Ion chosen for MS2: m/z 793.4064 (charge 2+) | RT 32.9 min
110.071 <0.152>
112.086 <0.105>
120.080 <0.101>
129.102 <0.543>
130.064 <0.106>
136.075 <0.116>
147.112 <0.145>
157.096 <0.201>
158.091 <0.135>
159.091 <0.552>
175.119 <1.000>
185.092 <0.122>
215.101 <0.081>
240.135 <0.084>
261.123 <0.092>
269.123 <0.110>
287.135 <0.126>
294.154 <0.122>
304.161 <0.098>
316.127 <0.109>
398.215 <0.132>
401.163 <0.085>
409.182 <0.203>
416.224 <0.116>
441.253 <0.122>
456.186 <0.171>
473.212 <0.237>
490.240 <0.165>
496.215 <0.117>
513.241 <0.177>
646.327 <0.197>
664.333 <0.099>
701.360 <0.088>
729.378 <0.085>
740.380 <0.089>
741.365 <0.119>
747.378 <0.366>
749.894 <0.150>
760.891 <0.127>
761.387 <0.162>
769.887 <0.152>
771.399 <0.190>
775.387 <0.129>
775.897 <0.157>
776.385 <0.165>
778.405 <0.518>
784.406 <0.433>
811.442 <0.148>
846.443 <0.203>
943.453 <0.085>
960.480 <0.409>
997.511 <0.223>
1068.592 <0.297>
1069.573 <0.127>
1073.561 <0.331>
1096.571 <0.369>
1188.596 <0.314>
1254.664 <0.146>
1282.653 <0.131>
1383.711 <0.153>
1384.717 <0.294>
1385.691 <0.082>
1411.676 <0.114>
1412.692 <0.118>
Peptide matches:
1. SPGRDINVTGVWER (confidence 99%)
Modified residues: none | Theoretical neutral mass: 1584.8009 Da | Bonds covered: 12 of 13 | Measured neutral mass: 1584.798 Da
Fragment annotation: y1+ at 175.119, W immonium at 159.091, prec-H2O++ at 784.406, y8+ at 960.480, b11+ at 1096.571, y6+ at 747.378, y9+ at 1073.561, y10+ at 1188.596, y12-NH3+ at 1384.717, y3-NH3+ at 473.212, b10+ at 997.511, y7+ at 846.443, a2+ at 157.096, y5+ at 646.327, b5+ at 513.241, y3+ at 490.240, y12-H2O+ at 1383.711, y13++ at 749.894, a12+ at 1254.664, y1-NH3+ at 158.091, b4+ at 398.215, b12+ at 1282.653, y2-NH3+ at 287.135, b2+ at 185.092, y13-NH3++ at 741.365, b5-NH3+ at 496.215, b13+ at 1411.676, int(WE) at 316.127, R-NH3 immonium at 112.086, y11-NH3++ at 664.333, y2+ at 304.161, b7+ at 740.380, y12++ at 701.360, y6-H2O+ at 729.378, y8-NH3+ at 943.453

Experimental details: Sample conditions: run type: standard. Tandem mass spectra were obtained by HCD. Material: synthetic peptides.